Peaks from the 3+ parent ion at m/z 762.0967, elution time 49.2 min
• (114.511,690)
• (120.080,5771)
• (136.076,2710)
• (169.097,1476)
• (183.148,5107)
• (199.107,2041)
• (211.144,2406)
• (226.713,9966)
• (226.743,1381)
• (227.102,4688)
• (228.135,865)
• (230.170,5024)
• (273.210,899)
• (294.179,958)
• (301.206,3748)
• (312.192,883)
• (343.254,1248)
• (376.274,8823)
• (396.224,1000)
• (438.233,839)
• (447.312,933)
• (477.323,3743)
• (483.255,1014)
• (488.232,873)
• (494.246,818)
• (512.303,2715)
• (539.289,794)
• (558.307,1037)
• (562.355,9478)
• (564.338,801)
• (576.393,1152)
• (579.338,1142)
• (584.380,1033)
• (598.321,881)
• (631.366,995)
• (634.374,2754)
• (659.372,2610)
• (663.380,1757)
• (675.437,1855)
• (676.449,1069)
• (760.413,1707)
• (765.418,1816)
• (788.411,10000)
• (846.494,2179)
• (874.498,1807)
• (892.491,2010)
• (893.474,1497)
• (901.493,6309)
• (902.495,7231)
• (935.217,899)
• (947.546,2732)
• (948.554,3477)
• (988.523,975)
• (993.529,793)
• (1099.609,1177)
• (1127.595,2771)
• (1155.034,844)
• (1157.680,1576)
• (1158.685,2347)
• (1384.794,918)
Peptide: (tmt)-APNFELPEPLTGNLWK(tmt)
Assignment confidence: near certain
PTMs: a TMT 6/10/11-plex tag on the N-terminus and a TMT 6/10/11-plex tag on K16
Chemical formula: C102[13C]8H168N22[15N]2O28
Monoisotopic mass: 2283.2669 Da
Backbone bonds with an ion: 11 of 15
Assigned peaks: 376.274 is y1, 562.355 is y2, 675.437 is y3, 846.494 is y5, 947.546 is y6, 1157.680 is y8, 579.338 is y8^2+, 301.206 is b1, 512.303 is b3, 659.372 is b4, 788.411 is b5, 901.493 is b6, 1127.595 is b8, 273.210 is a1, 631.366 is a4, 760.413 is a5, 183.148 is internal LP-CO, 199.107 is internal PE-CO, 211.144 is internal LP, 227.102 is internal PE, 228.135 is internal NL, 294.179 is internal PLT-H2O, 312.192 is internal PLT, 483.255 is internal PLTGN, 120.080 is immonium F, 230.170 is cleaved tag, 676.449 is y3 isotope, 902.495 is b6 isotope

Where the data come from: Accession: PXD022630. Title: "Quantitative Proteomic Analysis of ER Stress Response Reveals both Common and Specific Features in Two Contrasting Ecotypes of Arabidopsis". Species sampled: Arabidopsis thaliana. Recorded for this sample: material: whole seedlings. Protein digestion was performed with trypsin. Recorded with HCD fragmentation (instrument: Q Exactive).